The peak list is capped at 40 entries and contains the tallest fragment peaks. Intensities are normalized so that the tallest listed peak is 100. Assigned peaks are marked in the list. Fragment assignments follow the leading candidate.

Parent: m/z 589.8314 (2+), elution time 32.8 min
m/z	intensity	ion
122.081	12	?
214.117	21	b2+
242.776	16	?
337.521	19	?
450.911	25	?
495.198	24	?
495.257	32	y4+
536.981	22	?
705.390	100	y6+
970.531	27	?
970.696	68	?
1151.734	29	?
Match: VNFLPLSNFK - high, 90%
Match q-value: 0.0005; Precursor neutral mass: 1177.648 Da

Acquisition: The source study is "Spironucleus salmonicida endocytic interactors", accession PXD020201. The sample originates from Spironucleus salmonicida. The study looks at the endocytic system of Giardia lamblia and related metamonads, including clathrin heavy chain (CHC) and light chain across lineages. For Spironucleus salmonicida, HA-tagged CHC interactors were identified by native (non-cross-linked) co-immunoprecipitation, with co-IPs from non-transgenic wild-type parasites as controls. Conditions of this sample: extract: native anti-HA co-immunoprecipitation eluate. The enzyme used for digestion was trypsin. Mass spectrometer: Orbitrap Fusion Lumos.